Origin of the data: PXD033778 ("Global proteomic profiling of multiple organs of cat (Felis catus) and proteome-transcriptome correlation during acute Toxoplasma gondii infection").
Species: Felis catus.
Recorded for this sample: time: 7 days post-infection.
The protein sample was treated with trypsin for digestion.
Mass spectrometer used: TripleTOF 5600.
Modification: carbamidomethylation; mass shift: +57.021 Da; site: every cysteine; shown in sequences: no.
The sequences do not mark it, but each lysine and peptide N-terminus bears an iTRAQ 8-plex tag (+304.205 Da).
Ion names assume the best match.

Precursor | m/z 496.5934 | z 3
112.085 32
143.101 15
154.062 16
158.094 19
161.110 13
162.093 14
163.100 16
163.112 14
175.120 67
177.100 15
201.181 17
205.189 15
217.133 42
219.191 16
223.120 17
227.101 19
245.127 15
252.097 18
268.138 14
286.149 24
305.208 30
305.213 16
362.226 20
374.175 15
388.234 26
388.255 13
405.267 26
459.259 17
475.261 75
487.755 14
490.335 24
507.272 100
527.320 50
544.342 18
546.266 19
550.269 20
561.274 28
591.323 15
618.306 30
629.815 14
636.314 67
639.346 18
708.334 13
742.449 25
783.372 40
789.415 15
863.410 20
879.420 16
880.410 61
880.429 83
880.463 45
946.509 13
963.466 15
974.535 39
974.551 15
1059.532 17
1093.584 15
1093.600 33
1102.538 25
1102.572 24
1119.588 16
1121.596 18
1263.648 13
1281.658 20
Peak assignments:
175.120 → y1
507.272 → y4
636.314 → y5
783.372 → y6
880.429 → y7
158.094 → y1-17
286.149 → y2-17
618.306 → y5-18
863.410 → y7-17
591.323 → b2-17
974.535 → b6-64
374.175 → int PFE
305.213 → tag ion
Leading candidate: M[Oxidation]RPFEGFQR
Confidence: high, 99%
Modified residues: oxidation on M1; Calculated mass: 1486.7658 Da; Mass error: -5.0 ppm; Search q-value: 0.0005; Source protein: Uncharacterized protein (HNRNPUL1, A0ABI7XBA3); Neutral mass: 1486.758 Da